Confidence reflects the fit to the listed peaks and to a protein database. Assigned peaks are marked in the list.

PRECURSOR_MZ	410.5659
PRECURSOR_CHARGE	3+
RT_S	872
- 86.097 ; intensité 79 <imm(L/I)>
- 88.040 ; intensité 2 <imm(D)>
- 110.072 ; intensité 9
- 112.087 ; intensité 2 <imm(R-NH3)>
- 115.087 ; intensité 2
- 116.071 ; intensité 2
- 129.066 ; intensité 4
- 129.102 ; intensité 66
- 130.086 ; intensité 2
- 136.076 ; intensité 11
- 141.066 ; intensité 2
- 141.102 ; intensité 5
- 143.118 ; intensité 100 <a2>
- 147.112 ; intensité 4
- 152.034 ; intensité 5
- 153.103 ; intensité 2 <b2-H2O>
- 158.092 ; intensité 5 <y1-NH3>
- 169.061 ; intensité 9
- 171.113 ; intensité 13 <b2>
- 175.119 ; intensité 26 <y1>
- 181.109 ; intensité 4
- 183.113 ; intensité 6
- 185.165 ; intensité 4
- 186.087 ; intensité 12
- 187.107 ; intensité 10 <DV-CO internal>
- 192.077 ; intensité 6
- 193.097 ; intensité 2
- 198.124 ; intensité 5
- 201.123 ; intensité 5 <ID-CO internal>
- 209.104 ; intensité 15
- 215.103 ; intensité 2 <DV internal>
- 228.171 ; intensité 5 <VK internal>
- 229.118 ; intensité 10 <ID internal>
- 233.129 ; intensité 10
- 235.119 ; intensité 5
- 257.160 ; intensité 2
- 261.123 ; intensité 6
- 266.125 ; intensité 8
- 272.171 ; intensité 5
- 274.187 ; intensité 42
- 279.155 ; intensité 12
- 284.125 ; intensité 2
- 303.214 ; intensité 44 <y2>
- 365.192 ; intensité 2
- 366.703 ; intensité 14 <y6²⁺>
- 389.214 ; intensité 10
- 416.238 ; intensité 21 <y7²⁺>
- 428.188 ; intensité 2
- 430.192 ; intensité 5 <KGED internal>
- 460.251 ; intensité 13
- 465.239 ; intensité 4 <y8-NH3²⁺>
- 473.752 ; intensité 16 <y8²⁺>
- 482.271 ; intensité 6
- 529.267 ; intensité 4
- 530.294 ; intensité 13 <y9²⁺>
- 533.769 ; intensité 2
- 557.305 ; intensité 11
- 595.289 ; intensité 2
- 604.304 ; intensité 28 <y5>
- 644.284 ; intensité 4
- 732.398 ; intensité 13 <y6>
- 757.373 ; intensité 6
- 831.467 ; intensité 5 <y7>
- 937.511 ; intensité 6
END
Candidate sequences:
#1 GIIDVKGEDKR	very strong, 99%
Molecular formula: C52H92N16O18 | Monoisotopic mass: 1228.6776 Da | Backbone bonds with an ion: 7 of 10 | Source protein: Low-affinity zinc transport protein (CCNA_00323, A0A0H3C3B1) | Organism: Caulobacter vibrioides | Order not shown by the fragments: G1-I2, G7-D9

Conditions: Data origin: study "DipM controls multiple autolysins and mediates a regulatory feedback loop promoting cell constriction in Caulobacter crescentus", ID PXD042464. The sample was obtained from Caulobacter vibrioides. The study maps protein interaction partners of the cell-division regulator DipM and its autolysin targets in Caulobacter crescentus by crosslinking co-immunoprecipitation and mass spectrometry. These runs belong to the SdpA-FLAG bait experiment, in which the FLAG-tagged lytic transglycosylase SdpA is compared with an untagged SdpA control strain. The sample: strain: NA1000 derivative; material: cells; extract: anti-FLAG co-immunoprecipitation after formaldehyde crosslinking. Peptides were produced with trypsin as the protease. For these measurements the instrument was Q Exactive Plus and fragmentation was done by HCD.